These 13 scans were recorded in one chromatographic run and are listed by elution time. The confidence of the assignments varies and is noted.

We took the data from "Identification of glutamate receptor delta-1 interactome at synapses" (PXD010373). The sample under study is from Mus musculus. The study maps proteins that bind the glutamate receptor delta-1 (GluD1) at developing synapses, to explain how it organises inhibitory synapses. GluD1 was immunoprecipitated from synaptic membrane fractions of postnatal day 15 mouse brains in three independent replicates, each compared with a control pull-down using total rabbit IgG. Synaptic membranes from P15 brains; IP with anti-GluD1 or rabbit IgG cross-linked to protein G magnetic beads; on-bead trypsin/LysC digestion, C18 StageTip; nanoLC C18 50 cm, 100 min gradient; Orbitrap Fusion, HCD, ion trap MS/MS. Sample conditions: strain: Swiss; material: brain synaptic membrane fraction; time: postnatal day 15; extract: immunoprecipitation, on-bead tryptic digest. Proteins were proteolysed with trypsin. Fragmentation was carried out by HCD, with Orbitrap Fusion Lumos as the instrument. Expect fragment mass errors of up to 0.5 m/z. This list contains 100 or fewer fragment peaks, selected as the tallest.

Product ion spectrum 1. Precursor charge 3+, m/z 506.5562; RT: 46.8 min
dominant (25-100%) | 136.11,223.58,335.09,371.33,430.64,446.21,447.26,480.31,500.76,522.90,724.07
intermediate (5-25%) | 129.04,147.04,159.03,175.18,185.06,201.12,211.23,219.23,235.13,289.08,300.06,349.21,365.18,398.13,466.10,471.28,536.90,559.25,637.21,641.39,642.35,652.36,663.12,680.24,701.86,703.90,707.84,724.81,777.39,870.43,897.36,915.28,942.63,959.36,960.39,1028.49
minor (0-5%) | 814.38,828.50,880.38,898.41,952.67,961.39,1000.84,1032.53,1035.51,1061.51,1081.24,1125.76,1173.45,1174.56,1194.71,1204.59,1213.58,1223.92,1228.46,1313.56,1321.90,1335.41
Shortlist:
* ASGTEAADFALPSSR with a calcium ion in place of two protons (+37.947 Da); the site is not settled - probable, 90%
Labelled peaks: 159.03 -> b2, 175.18 -> y1, 223.58 -> y4(2+) or b5(2+), 349.21 -> y3, 371.33 -> b8(2+), 446.21 -> y4 or b5, 466.10 -> y8(2+), 471.28 -> b10-H2O(2+), 480.31 -> b10(2+), 500.76 -> p-H2O(3+), 536.90 -> y10(2+) or b11(2+), 559.25 -> y5, 680.24 -> y13(2+), 724.07 -> y14(2+), 777.39 -> y7, 870.43 -> b9-H2O, 959.36 -> b10, 960.39 -> b10 isotope

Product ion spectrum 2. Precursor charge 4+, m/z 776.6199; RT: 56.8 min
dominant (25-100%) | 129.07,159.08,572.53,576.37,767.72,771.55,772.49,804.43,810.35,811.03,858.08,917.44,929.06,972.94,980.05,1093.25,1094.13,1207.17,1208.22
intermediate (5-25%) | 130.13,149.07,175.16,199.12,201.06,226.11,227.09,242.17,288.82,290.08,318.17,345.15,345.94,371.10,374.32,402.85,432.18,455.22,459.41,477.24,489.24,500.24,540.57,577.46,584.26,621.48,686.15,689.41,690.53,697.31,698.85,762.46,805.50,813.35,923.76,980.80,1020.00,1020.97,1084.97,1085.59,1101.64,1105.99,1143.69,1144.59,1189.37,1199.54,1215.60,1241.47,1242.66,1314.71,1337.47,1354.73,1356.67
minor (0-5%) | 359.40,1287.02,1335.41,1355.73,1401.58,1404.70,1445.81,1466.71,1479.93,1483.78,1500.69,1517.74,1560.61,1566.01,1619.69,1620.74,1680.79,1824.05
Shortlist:
* WMNVGHEEEELKPYSEPELDLSDAKR selected as M+2 - secure, 99%
Theoretical neutral mass: 3100.4448 Da
Protein's organism: Mus musculus
Labelled peaks: 159.08 -> imm W, 175.16 -> y1, 288.82 -> y5(2+), 290.08 -> a2, 318.17 -> b2, 345.15 -> y6(2+), 374.32 -> y3, 402.85 -> y7(2+), 432.18 -> b3, 459.41 -> y8(2+), 489.24 -> y4, 572.53 -> y10(2+), 576.37 -> y5, 577.46 -> y5 isotope, 621.48 -> b10(2+), 686.15 -> b17(3+), 689.41 -> y6, 697.31 -> a6, 771.55 -> p-H2O(4+), 804.43 -> y7, 805.50 -> y7 isotope, 810.35 -> y14(2+), 858.08 -> y22(3+), 917.44 -> y8, 929.06 -> y24(3+), 980.05 -> b16(2+), 1093.25 -> b18(2+), 1143.69 -> y10, 1144.59 -> y10 isotope, 1189.37 -> y20(2+), 1207.17 -> b20(2+), 1241.47 -> b10, 1242.66 -> b10 isotope, 1337.47 -> b11-NH3, 1354.73 -> b11, 1619.69 -> y14

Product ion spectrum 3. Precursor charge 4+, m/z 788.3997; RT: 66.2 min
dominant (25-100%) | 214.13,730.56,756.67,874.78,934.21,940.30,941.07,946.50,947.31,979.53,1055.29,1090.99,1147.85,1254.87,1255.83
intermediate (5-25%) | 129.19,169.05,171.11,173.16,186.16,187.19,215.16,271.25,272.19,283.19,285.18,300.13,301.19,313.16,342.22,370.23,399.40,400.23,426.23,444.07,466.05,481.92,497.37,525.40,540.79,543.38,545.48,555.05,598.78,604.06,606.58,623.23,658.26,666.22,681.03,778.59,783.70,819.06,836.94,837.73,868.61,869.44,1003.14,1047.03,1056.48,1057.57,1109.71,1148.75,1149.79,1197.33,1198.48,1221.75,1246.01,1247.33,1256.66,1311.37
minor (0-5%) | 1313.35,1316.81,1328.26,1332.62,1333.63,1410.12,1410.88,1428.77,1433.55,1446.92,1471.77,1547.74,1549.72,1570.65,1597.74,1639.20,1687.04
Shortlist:
* GGVVGGTIDVNALEMVAHISEHPNQQPNHK selected as M+2 - secure, 98%
Theoretical neutral mass: 3147.5520 Da
Protein's organism: Mus musculus
Labelled peaks: 129.19 -> y1-H2O, 186.16 -> a3, 214.13 -> b3, 285.18 -> a4, 313.16 -> b4, 342.22 -> a5, 370.23 -> b5, 481.92 -> y8(2+), 623.23 -> y5 or y16(3+), 658.26 -> y11(2+), 666.22 -> y17(3+), 819.06 -> y14(2+), 836.94 -> y22(3+) or b25-H2O(3+), 868.61 -> y15(2+), 874.78 -> y23(3+), 934.21 -> y16(2+), 946.50 -> y26(3+), 979.53 -> y27(3+), 1055.29 -> y18(2+), 1090.99 -> y19(2+), 1147.85 -> y20(2+), 1197.33 -> y21(2+), 1254.87 -> y22(2+), 1311.37 -> y23(2+), 1428.77 -> y12, 1433.55 -> b28(2+), 1547.74 -> y13-H2O

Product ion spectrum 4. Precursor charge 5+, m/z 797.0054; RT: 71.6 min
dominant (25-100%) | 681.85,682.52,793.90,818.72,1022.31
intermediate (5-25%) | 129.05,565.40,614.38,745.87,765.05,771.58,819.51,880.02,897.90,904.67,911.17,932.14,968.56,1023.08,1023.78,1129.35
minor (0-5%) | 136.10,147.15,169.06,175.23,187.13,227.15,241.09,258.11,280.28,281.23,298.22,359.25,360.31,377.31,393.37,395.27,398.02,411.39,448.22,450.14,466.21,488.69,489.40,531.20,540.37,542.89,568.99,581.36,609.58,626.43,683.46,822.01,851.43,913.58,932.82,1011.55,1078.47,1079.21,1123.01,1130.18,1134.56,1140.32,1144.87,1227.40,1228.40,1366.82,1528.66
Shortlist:
* EQHAN[Deamidated]GALKEGDGGYPVTIPGPHLPVSEERWALDALR - probable, 95%
Theoretical neutral mass: 3979.9817 Da
Protein's organism: Mus musculus
Labelled peaks: 136.10 -> imm Y, 175.23 -> y1, 258.11 -> b2, 359.25 -> y3, 395.27 -> b3, 466.21 -> b4, 540.37 -> b10(2+), 565.40 -> y9(2+), 568.99 -> b11(2+), 581.36 -> b5, 626.43 -> b12(2+), 681.85 -> y18(3+), 765.05 -> b15(2+), 771.58 -> y13(2+), 818.72 -> y22(3+), 913.58 -> b18(2+), 1022.31 -> y18(2+), 1078.47 -> y19(2+), 1129.35 -> y20(2+), 1227.40 -> y22(2+), 1528.66 -> b15

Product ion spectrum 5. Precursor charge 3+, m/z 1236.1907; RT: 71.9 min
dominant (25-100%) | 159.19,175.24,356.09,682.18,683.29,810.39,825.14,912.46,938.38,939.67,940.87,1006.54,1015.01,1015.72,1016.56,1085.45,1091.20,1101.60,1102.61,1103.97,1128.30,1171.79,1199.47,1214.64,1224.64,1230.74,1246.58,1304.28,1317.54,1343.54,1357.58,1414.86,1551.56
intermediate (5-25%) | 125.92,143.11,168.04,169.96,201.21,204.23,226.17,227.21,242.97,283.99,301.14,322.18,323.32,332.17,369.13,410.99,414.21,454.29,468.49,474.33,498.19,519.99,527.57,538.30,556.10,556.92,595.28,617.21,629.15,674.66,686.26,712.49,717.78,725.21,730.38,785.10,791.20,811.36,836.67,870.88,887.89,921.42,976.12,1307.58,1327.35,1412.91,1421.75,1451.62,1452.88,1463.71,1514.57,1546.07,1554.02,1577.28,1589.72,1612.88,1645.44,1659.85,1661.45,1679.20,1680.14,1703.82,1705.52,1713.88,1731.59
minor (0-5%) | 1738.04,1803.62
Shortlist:
* WNSNDLMDKMESPEPEESQDEIYQQSGSEFR selected as M+1 - probable, 90%
Theoretical neutral mass: 3704.5519 Da
Protein's organism: Mus musculus
Labelled peaks: 159.19 -> imm W, 175.24 -> y1, 226.17 -> y3(2+), 301.14 -> b2, 322.18 -> y2, 538.30 -> y4, 595.28 -> y5, 617.21 -> b5, 682.18 -> y6, 683.29 -> y6 isotope, 730.38 -> b6, 810.39 -> y7, 811.36 -> y7 isotope, 887.89 -> b15(2+), 921.42 -> y8-NH3, 938.38 -> y8, 1015.01 -> y17(2+), 1101.60 -> y9, 1102.61 -> y9 isotope, 1128.30 -> y19(2+), 1171.79 -> y20(2+), 1214.64 -> y10, 1246.58 -> b21(2+), 1343.54 -> y11, 1451.62 -> b12, 1659.85 -> y28(2+)

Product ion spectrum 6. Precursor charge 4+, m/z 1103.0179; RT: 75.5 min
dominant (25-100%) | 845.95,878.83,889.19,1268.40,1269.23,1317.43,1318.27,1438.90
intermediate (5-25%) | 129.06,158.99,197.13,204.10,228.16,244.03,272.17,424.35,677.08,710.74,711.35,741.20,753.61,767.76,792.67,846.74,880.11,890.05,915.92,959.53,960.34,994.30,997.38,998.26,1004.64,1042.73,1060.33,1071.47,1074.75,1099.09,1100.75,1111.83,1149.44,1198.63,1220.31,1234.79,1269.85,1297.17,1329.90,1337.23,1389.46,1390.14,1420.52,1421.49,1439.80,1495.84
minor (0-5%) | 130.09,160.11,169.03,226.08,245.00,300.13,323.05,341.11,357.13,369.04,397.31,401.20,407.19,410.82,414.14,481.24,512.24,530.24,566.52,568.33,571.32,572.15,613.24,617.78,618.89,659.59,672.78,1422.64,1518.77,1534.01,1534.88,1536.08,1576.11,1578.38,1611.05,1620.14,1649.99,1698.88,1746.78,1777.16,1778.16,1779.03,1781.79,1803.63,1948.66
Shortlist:
* KVPVPEGLDLDAWINEPPSDSES[Phospho]EDEKPKAIFHEEEPR - outside chance, 35%
* KVPVPEGLDLDAWINEPPSDS[Phospho]ESEDEKPKAIFHEEEPR - outside chance, 30%
* KVPVPEGLDLDAWINEPPS[Phospho]DSESEDEKPKAIFHEEEPR - outside chance, 15%
* other - outside chance, 20%
Protein's organism: Mus musculus
Labelled peaks (top candidate): 158.99 -> imm W, 228.16 -> b2, 272.17 -> y2, 401.20 -> y3, 407.19 -> b4-NH3, 410.82 -> b8(2+), 424.35 -> b4, 530.24 -> y4, 617.78 -> b12(2+), 677.08 -> y11(2+), 711.35 -> b13(2+), 741.20 -> y12(2+), 767.76 -> b14(2+), 845.95 -> y22-H3PO4(3+) or y21(3+), 878.83 -> y22(3+), 880.11 -> b16-H2O(2+), 889.19 -> b16(2+), 959.53 -> y24(3+), 997.38 -> y25(3+), 1220.31 -> y20(2+), 1234.79 -> b12, 1268.40 -> y21(2+), 1269.85 -> b23-H2O(2+), 1297.17 -> y33(3+), 1317.43 -> y22(2+), 1337.23 -> b35(3+), 1438.90 -> y24(2+), 1534.01 -> b14, 1534.88 -> b14 isotope

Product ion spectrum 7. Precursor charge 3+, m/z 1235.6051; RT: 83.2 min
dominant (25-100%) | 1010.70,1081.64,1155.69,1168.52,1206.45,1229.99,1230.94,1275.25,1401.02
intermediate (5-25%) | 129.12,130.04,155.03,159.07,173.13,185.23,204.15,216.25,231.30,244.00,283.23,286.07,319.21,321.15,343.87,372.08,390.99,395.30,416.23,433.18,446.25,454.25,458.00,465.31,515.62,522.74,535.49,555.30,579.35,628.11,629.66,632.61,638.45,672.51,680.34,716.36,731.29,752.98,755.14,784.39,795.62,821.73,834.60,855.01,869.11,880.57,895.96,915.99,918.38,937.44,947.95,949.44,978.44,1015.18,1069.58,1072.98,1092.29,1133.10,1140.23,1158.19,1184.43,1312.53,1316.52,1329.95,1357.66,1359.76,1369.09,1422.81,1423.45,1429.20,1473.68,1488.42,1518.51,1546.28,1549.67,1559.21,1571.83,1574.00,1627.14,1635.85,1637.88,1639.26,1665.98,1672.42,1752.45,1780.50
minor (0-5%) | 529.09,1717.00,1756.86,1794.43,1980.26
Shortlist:
* RSASQVSLDTLSLDSMVLEEQAESDGSDSHVLLGK selected as M+1 - secure, 98%
Theoretical neutral mass: 3702.7894 Da
Protein's organism: Mus musculus
Labelled peaks: 129.12 -> a1 or y1-H2O, 159.07 -> y3(2+), 204.15 -> y2, 244.00 -> b2, 672.51 -> y13(2+), 716.36 -> b7, 895.96 -> b17(2+), 937.44 -> y9-H2O, 1081.64 -> b20(2+), 1092.29 -> b31(3+), 1229.99 -> y23(2+), 1329.95 -> y25(2+), 1429.20 -> y27-H2O(2+), 1473.68 -> b14, 1637.88 -> b31(2+)

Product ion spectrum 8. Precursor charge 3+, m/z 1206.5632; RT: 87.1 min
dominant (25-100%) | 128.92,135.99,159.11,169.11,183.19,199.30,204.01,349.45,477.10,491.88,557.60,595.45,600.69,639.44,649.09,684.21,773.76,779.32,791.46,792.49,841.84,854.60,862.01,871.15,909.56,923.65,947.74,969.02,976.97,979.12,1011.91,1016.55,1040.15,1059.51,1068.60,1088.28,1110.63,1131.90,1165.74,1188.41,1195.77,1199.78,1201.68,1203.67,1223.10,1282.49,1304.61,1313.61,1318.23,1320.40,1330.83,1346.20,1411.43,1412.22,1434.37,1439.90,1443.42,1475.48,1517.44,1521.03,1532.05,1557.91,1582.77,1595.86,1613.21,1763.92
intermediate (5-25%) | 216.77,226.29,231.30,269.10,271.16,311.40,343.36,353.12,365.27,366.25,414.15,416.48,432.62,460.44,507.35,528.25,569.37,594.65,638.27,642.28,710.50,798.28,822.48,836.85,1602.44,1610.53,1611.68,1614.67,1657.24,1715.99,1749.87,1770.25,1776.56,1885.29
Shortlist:
* ASFSYGALESNDSISELYTPATLPVMQEEHSSR selected as M+1 - uncertain, 60%
* ASFSYGALESN[Deamidated]DSISELYTPATLPVMQEEHSSR - outside chance, 5%
* other - outside chance, 35%
Labelled peaks (top candidate): 135.99 -> imm Y, 159.11 -> b2, 349.45 -> y3, 365.27 -> a4, 507.35 -> b10(2+), 528.25 -> a5, 684.21 -> b7, 779.32 -> b8-H2O, 791.46 -> y14(2+), 923.65 -> y16(2+), 1088.28 -> y19(2+), 1188.41 -> y21(2+), 1199.78 -> y10, 1346.20 -> y24(2+), 1613.21 -> y29(2+)

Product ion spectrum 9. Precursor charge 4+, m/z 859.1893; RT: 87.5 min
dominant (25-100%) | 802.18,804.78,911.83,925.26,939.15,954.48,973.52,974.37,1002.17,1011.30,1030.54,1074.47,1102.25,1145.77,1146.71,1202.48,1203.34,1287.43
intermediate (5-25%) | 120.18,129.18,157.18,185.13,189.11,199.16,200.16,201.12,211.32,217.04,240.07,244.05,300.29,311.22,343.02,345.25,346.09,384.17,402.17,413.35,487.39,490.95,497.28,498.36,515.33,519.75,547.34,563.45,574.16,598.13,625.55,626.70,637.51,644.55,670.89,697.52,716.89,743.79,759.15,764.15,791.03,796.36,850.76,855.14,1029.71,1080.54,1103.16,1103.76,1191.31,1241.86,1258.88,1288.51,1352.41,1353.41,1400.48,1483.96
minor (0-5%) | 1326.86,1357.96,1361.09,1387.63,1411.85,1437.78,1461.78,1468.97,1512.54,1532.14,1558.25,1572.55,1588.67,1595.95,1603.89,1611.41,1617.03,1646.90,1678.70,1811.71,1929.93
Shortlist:
* SEQGLGSAEGLISSLQDSQERLQSELDLTKGR selected as M+2 - secure, 98%
Theoretical neutral mass: 3430.7176 Da
Protein's organism: Mus musculus
Labelled peaks: 157.18 -> y1-H2O, 189.11 -> a2, 199.16 -> b2-H2O, 217.04 -> b2, 345.25 -> b3, 384.17 -> b4-H2O, 402.17 -> b4, 487.39 -> a5, 497.28 -> b5-H2O, 515.33 -> b5, 574.16 -> y10(2+) or y5, 764.15 -> y20(3+) or y13-H2O(2+), 802.18 -> y21(3+), 925.26 -> y25(3+), 954.48 -> y26(3+), 973.52 -> y27(3+), 1002.17 -> y17(2+), 1011.30 -> y28(3+), 1029.71 -> b11, 1102.25 -> y19(2+), 1145.77 -> y20(2+), 1202.48 -> y21(2+), 1258.88 -> y22(2+), 1287.43 -> y23(2+), 1387.63 -> y25(2+), 1411.85 -> b15-H2O

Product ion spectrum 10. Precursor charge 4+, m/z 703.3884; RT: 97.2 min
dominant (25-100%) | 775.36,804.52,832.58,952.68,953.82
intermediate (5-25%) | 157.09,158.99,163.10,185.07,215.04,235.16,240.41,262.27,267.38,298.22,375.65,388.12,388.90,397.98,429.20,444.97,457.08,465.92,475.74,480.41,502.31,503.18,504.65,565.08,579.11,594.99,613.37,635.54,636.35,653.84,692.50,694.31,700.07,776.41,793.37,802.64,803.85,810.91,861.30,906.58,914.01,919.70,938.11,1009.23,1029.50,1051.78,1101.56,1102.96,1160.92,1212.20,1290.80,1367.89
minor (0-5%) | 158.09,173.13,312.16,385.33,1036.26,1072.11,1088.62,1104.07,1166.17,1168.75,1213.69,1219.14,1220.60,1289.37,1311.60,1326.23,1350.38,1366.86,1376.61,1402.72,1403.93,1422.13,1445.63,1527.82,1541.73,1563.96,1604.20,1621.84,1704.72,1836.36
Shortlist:
* HQTLVLTLPSVAFLEDKLLWQDSR selected as M+1 - secure, 99%
Theoretical neutral mass: 2808.5174 Da
Protein's organism: Mus musculus
Labelled peaks: 157.09 -> y1-H2O, 158.99 -> imm W, 262.27 -> y2, 444.97 -> b8-H2O(2+), 480.41 -> b4, 502.31 -> b9(2+), 579.11 -> b5, 635.54 -> y16(3+), 692.50 -> b6, 775.36 -> y12(2+), 793.37 -> b7, 804.52 -> y6, 810.91 -> y13(2+), 906.58 -> b8, 938.11 -> b17-H2O(2+), 952.68 -> y16(2+), 1009.23 -> y17(2+), 1160.92 -> y9, 1402.72 -> y11

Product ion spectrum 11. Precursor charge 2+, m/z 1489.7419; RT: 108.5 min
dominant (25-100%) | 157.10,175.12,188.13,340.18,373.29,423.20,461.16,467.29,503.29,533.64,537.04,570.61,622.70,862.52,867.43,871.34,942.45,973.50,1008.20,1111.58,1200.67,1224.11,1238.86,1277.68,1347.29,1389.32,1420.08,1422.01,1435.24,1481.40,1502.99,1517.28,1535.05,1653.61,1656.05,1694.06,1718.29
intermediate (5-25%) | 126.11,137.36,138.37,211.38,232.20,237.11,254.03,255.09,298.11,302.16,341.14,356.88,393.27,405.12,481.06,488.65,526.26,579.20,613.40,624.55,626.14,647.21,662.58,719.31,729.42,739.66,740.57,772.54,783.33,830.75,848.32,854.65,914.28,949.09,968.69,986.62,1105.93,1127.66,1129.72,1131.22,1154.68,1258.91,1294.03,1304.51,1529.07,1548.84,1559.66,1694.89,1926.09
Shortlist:
* DSHWVFVNEEISDPEILDLVHSALGR selected as M+1 - favoured, 70%
* other - outside chance, 30%
Labelled peaks: 157.10 -> y1-H2O, 175.12 -> y1 or a2, 232.20 -> y2, 340.18 -> b3, 503.29 -> y5, 526.26 -> b4, 739.66 -> y7, 772.54 -> b6, 871.34 -> b7, 1420.08 -> y13, 1535.05 -> y14

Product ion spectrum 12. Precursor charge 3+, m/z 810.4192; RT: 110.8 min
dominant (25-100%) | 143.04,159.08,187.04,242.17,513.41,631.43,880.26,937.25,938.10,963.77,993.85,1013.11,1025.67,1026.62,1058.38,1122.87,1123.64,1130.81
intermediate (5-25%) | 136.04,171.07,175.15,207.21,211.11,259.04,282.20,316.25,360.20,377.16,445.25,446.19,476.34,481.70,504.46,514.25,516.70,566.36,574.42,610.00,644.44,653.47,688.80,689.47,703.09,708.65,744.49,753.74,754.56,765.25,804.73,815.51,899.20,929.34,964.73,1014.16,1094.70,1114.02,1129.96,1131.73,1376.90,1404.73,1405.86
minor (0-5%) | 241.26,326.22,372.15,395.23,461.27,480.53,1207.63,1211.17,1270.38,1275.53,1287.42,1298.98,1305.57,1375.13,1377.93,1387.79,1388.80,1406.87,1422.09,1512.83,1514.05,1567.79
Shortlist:
* GIAYVEFVDVSSVPLAIGLTGQR plus a calcium ion in place of two protons (+37.947 Da), site not determined - probable, 90%
Protein's organism: Mus musculus
Labelled peaks: 136.04 -> imm Y, 143.04 -> a2, 171.07 -> b2, 175.15 -> y1, 242.17 -> b3, 316.25 -> y6(2+), 360.20 -> y3, 377.16 -> a4, 461.27 -> y4, 476.34 -> a5, 504.46 -> b5, 513.41 -> y10(2+), 566.36 -> b10(2+), 574.42 -> y5, 610.00 -> b11(2+), 631.43 -> y6, 644.44 -> b12-H2O(2+), 653.47 -> b12(2+), 703.09 -> b13(2+), 744.49 -> y7, 804.73 -> p-H2O(3+), 815.51 -> y8, 880.26 -> y17(2+), 963.77 -> y18(2+), 1013.11 -> y19(2+), 1025.67 -> y10, 1026.62 -> y10 isotope, 1094.70 -> y20(2+), 1129.96 -> y21(2+), 1298.98 -> y13, 1305.57 -> b12, 1404.73 -> b13, 1512.83 -> y15

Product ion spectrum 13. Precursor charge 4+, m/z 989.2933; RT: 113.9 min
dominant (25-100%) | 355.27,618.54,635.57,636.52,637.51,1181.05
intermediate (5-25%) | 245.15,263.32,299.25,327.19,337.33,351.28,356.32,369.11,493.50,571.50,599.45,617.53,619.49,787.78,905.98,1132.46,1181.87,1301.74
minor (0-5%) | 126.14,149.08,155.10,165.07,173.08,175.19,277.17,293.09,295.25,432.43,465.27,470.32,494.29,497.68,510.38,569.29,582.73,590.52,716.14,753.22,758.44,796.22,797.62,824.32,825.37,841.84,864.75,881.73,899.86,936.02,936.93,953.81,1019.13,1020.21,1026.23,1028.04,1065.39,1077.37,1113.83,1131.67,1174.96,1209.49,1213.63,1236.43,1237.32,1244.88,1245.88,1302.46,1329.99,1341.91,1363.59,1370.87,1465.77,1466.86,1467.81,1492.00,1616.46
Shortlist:
* NGNQLRSPQEEVLQPLINLYGLLHGLQAVVVQQER selected as M+1 - uncertain, 60%
* N[Deamidated]GNQLRSPQEEVLQPLINLYGLLHGLQAVVVQQER - outside chance, 5%
* other - outside chance, 35%
Labelled peaks (top candidate): 155.10 -> b2-NH3, 175.19 -> y1, 618.54 -> b11-H2O(2+), 758.44 -> y6, 1019.13 -> y18(2+), 1181.05 -> y21(2+) or y31(3+), 1244.88 -> y22(2+), 1465.77 -> b13, 1466.86 -> b13 isotope